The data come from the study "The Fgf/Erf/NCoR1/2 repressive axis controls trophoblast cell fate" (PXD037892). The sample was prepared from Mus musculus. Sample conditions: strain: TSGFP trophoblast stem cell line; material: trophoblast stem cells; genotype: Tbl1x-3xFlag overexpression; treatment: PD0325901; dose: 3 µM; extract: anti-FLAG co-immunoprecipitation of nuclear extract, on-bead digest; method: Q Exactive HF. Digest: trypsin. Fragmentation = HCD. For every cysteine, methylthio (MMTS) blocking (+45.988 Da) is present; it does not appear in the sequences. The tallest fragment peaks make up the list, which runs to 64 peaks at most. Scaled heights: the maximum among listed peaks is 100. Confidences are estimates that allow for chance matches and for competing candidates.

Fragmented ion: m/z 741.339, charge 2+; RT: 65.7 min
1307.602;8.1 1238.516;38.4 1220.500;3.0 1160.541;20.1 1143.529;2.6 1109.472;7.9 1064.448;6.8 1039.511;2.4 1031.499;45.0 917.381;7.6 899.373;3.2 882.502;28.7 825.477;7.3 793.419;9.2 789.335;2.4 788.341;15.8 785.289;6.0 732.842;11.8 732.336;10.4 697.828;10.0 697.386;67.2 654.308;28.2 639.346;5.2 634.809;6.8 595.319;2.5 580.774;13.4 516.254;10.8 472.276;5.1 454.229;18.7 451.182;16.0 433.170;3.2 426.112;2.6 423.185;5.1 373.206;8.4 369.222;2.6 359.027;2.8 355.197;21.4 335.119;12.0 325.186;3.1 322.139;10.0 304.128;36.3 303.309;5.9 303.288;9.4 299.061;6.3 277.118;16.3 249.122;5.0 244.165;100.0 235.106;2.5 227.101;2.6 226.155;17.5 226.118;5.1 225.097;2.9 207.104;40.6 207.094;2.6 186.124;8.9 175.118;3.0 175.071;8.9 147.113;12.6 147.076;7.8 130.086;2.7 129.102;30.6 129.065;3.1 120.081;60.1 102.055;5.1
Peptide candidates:
* SSFECGKPQVEPK	very strong, 99%
Molecular formula: C63H100N16O21S2 | Theoretical neutral mass: 1480.6690 Da | Intensity explained: 84% | Cleavages seen: 11 of 12 | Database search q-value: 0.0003 | Protein match: Plasminogen (Plg, P20918) | Residues: 564-576 | Organism: Mus musculus | Observed mass: 1480.663 Da
Ion assignments:
147.11 y(1) +K
244.17 y(2) +P
373.21 y(3) +E
472.28 y(4) +V
697.39 y(6) +PQ
825.48 y(7) +K
882.50 y(8) +G
1031.50 y(9) +C
516.25 y(9)^2+
1160.54 y(10) +E
580.77 y(10)^2+
1307.60 y(11) +F
654.31 y(11)^2+
697.83 y(12)^2+ +S
175.07 b(2) +SS
322.14 b(3) +F
451.18 b(4) +E
785.29 b(7) +CGK
1109.47 b(10) +PQV
1238.52 b(11) +E
129.10 y(1)-H2O
130.09 y(1)-NH3
226.16 y(2)-H2O
355.20 y(3)-H2O
304.13 b(3)-H2O
433.17 b(4)-H2O
1220.50 b(11)-H2O
147.08 a(2)
423.19 a(4)
732.34 parent-H2O^2+
186.12 int(GK)
226.12 int(PQ)
227.10 int(EP)
235.11 int(SF)
249.12 int(FE-CO)
277.12 int(FE)
325.19 int(PQV)
335.12 int(CGK)
426.11 int(FEC)
454.23 int(PQVE)
102.06 Imm-E
120.08 Imm-F
732.84 parent-H2O^2+ iso1